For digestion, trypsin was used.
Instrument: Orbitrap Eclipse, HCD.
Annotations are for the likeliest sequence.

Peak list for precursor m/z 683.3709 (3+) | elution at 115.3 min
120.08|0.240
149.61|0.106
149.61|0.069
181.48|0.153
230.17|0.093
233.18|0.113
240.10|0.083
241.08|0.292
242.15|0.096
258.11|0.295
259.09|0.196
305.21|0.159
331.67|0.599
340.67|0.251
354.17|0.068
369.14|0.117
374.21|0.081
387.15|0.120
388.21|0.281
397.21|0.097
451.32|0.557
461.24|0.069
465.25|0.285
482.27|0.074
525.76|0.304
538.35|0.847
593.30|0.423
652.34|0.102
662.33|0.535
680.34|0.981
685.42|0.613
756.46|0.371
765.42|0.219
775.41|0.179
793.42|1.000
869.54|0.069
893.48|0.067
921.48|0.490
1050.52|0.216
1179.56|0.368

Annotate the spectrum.
120.08 -> immonium F, 240.10 -> int QE-18, 241.08 -> int EE-18, 242.15 -> int LQ, 258.11 -> int QE, 259.09 -> int EE, 305.21 -> tag ion, 369.14 -> int QEE-18, 387.15 -> int QEE, 451.32 -> y1, 465.25 -> b1, 538.35 -> y2, 593.30 -> b2, 652.34 -> a3, 662.33 -> b3-18, 680.34 -> b3, 685.42 -> y3, 756.46 -> y4, 765.42 -> a4, 775.41 -> b4-18, 793.42 -> b4, 869.54 -> y5, 893.48 -> a5, 921.48 -> b5, 1050.52 -> b6, 1179.56 -> b7

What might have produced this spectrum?
#1 [TMTpro]-C[Carbamidomethyl]QSLQEELAFSK[TMTpro] (prob. 0.99)